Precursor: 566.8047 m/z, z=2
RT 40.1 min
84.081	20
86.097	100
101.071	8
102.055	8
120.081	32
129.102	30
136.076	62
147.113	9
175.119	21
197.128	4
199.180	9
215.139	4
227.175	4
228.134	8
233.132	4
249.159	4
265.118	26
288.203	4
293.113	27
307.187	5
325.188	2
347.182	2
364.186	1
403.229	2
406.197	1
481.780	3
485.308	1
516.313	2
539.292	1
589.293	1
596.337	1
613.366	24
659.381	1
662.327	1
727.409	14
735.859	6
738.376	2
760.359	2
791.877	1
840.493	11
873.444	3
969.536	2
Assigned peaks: y1 (175.12), y3 (403.23), y4 (516.31), y5 (613.37), y5++ (307.19), y6 (727.41), y7 (840.49), y8 (969.54), b2 (293.11), b3 (406.20), y5-NH3 (596.34), a2 (265.12), int. II-CO (199.18), int. II (227.18), int. IN (228.13), int. INP (325.19), imm. L/I (86.10), imm. E (102.06), imm. Y (136.08)
Candidate: YEINPIIDR
Probability correct: 99%
Molecular formula: C51H81N13O16; Calculated monoisotopic mass: 1131.5924 Da; Precursor mass error: +2.1 ppm; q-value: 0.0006; Neutral mass: 1131.595 Da; Order not shown by the fragments: I7-D8

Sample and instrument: Digestion protease: trypsin. The mass spectrometer was Q Exactive HF.